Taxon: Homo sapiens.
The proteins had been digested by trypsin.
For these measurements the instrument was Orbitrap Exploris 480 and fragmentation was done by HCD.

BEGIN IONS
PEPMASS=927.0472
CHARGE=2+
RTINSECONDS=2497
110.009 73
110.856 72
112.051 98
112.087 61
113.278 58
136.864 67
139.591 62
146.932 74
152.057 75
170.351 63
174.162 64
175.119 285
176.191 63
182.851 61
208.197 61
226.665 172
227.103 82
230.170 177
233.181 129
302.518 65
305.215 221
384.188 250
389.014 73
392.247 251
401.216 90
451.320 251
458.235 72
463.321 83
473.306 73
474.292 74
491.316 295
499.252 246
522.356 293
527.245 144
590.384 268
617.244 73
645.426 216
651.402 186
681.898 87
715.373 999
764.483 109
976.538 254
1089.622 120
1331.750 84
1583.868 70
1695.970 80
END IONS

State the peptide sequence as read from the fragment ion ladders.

Given a precursor m/z of 927.0472 and a charge of 2+, the neutral mass equals 1852.080 Da.

The y-ion series, read from the C-terminus, with a start of 19.018 (water plus a proton):
y1 451.320: +432.302 = K(+304.21)
y2 522.356: +71.036 = A
y3 651.402: +129.046 = E
y4 764.483: +113.081 = L/I
Beyond the last y ion, up to the whole peptide (MH+): 1088.60 = a stretch that the mass alone does not identify

With a proton (1.007) as the starting point, the b ladder from the N-terminus reads:
b1 392.247: +391.240 = S with the terminal +304.21
b2 491.316: +99.069 = V
b3 590.384: +99.068 = V
b? 976.538: +386.154 = a stretch that the mass alone does not identify
b? 1089.622: +113.084 = L/I
b? 1331.750: +242.128 = a gap, perhaps E + L/I
End of the b ladder to MH+ - H2O: 503.33 = a gap, perhaps A + K(+304.21)

Reading, N- to C-terminus: (+304.21)-SVV[gap 386.154]LLEAK(+304.21) (unresolved stretches are given as masses). Read L as L or I.

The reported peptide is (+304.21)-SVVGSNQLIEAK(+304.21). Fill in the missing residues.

386.154: GSNQ, 386.155 by calculation
Its calculated mass is 1852.092 Da, and the precursor gives 1852.080.

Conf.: almost certain
Fragment matches:
  451.320 y1
  522.356 y2
  651.402 y3
  764.483 y4
  681.898 y10++
  392.247 b1
  491.316 b2
  590.384 b3
  976.538 b7
  1089.622 b8
  1331.750 b10
  473.306 b2-H2O
  463.321 a2
  305.215 whole tag